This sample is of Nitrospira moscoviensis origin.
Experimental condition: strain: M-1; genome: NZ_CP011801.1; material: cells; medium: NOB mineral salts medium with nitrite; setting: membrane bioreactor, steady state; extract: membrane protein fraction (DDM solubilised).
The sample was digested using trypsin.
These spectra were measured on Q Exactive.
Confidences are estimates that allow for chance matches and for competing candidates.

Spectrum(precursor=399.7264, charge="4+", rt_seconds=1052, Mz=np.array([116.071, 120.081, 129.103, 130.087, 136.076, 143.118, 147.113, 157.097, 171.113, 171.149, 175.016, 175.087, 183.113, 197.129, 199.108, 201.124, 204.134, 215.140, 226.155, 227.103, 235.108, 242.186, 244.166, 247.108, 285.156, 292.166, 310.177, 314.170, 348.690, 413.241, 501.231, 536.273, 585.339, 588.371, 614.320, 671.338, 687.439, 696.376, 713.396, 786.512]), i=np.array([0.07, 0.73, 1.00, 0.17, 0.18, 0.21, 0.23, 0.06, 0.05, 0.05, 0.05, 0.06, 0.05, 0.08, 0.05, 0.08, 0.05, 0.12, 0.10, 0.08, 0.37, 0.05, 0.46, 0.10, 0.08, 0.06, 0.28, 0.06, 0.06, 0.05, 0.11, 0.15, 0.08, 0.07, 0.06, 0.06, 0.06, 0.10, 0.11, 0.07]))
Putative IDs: {"IKQEDIGVQFKYK": "very high"}
Mods: none; Chemical formula: C74H118N18O21; Monoisotopic mass: 1594.8719 Da; Share of listed intensity explained: 56%; Backbone bonds with an ion: 6 of 12; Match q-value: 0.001; Protein: Putative Quinol-cytochrome c reductase, FeS subunit, modulated with PRC-barrel (Modular protein) (NITMOv2_0734, A0A0K2G8A8); Taxon: Nitrospira moscoviensis; Precursor neutral mass: 1594.876 Da; Order taken from the database: I1-K2, Q3-D5, I6-V8, F10-K11
Assigned peaks:
120.081,Imm-F
129.103,y1-H2O
130.087,y1-NH3
136.076,Imm-Y
147.113,y1
242.186,b2
285.156,int(GVQ)
292.166,y2-H2O
310.177,y2
348.690,y5-NH3++
501.231,int(KQED)
585.339,y4
614.320,b5
696.376,y5-NH3
713.396,y5